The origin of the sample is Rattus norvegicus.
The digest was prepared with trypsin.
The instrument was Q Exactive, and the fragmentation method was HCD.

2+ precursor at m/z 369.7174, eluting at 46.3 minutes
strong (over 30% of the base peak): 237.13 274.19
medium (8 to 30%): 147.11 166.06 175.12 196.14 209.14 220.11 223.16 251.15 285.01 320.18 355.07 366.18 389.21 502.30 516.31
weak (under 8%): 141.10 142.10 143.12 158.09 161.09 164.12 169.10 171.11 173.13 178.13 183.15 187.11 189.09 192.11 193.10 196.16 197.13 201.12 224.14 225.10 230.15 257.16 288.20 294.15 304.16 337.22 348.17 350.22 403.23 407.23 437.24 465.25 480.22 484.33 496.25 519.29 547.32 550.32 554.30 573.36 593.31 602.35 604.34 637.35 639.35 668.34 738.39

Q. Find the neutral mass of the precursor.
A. The value is 737.420 Da, the product of (m/z − 1.00728) and 2.

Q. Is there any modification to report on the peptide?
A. None to report.

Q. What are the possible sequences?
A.
* VHLNGAK	fairly confident

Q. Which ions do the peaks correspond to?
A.
147.11  y(1)
201.12  y(2)-NH3
209.14  a(2)
237.13  b(2)
257.16  y(3)-H2O
320.18  y(6) 2+
350.22  b(3)
389.21  y(4)
502.30  y(5)
639.35  y(6)

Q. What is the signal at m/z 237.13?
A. mz=237.13; ion=b(2); description=the first 2 residues (VH), charge 1+